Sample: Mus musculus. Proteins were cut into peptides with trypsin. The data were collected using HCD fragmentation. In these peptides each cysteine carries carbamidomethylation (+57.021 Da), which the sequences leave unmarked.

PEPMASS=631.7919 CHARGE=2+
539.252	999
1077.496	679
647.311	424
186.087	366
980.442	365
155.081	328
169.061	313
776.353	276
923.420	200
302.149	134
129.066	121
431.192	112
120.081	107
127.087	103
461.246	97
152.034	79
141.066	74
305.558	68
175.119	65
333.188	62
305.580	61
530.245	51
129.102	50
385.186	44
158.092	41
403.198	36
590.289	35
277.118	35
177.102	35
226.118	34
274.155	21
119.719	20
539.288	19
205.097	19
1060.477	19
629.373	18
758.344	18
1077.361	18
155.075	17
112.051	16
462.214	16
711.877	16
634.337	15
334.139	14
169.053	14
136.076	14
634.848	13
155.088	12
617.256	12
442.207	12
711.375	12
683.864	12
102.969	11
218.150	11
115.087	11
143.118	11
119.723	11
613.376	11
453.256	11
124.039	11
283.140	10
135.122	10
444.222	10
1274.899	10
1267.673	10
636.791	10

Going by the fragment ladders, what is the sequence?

The neutral mass is 1261.569 Da for the 2+ precursor at m/z 631.7919.

y series, C-terminal residue first, counted from water plus a proton (19.018):
y1 175.119: +156.101 = R
y3 333.188: +158.069 = a gap (could be A + S, or G + T, in either order)
y4 461.246: +128.058 = Q
y5 590.289: +129.043 = E
y6 647.311: +57.022 = G
y7 776.353: +129.042 = E
y8 923.420: +147.067 = F
y9 980.442: +57.022 = G
y10 1077.496: +97.054 = P
Whole peptide (MH+) minus the last y ion: 185.08 = a gap (could be A + N, or G + Q, in either order)

b series | from N-terminus | start H+ (1.007):
b2 186.087: +185.080 = a gap (could be A + N, or G + Q, in either order)
b3 283.140: +97.053 = P

Sequence with mass gaps: [185.080 Da]PGFEGEQ[158.069 Da]R.

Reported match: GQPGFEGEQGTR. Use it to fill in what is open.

185.080 = GQ (calculated 185.080)
158.069 = GT (calculated 158.069)
Total: 1261.569 Da calculated, 1261.569 Da from the precursor.

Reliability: near certain
Fragment annotation: 120.081 [Imm-F]; 127.087 [int. PG-CO]; 155.081 [int. PG]; 158.092 [a2]; 169.061 [b2-NH3]; 175.119 [y1]; 177.102 [int. GF-CO]; 186.087 [b2]; 205.097 [int. GF]; 226.118 [int. QP]; 277.118 [int. FE]; 283.140 [b3]; 302.149 [int. PGF]; 333.188 [y3]; 334.139 [int. GFE]; 431.192 [int. PGFE]; 444.222 [y4-NH3]; 461.246 [y4]; 462.214 [y8++]; 530.245 [y10-H2O++]; 539.252 [y10++]; 590.289 [y5]; 617.256 [int. PGFEGE]; 647.311 [y6]; 758.344 [y7-H2O]; 776.353 [y7]; 923.420 [y8]; 980.442 [y9]; 1060.477 [y10-NH3]; 1077.496 [y10]